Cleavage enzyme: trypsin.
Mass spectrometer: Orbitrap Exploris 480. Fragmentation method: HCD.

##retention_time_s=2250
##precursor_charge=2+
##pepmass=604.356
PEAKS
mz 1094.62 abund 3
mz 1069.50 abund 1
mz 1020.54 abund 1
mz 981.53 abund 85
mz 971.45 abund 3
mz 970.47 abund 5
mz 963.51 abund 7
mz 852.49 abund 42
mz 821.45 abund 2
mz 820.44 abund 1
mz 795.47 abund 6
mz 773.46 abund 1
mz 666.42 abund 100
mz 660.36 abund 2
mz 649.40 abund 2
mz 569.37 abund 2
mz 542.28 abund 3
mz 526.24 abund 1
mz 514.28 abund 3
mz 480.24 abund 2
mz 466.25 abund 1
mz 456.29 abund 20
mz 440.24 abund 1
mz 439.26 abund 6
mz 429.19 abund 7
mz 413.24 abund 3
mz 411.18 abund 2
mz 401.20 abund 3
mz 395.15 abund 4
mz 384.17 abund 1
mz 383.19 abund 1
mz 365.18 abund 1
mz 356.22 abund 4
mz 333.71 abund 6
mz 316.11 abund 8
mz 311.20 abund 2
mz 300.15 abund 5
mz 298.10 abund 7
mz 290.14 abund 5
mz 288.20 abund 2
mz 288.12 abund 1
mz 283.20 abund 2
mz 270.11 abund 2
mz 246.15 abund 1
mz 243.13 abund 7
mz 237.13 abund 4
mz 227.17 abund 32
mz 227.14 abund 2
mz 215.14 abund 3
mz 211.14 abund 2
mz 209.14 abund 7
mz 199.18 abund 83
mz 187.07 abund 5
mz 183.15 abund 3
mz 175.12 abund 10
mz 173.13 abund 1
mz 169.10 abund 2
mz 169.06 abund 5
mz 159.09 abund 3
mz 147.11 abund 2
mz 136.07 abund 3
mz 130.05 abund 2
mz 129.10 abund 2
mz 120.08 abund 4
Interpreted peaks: y1 at 175.12 | y2 at 288.20 | y4 at 456.29 | y5 at 569.37 | y6 at 666.42 | y6++ at 333.71 | y7 at 795.47 | y8 at 852.49 | y9 at 981.53 | y10 at 1094.62 | b2 at 227.17 | b3 at 356.22 | b4 at 413.24 | b5 at 542.28 | y4-NH3 at 439.26 | y6-NH3 at 649.40 | y9-H2O at 963.51 | a2 at 199.18 | a5 at 514.28 | int(EG-H2O) at 169.06 | int(PA) at 169.10 | int(PL-CO) at 183.15 | int(EG) at 187.07 | int(PL) at 211.14 | int(IE-CO) at 215.14 | int(IE) at 243.13 | int(EGE-H2O) at 298.10 | int(IEG) at 300.15 | int(EGE) at 316.11 | int(IEGE) at 429.19
Peptide: LIEGEPLPALR
Probability: 99%
Modifications: none | Elemental formula: C55H94N14O16 | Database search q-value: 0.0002 | Stretches of unproven order: P8-A9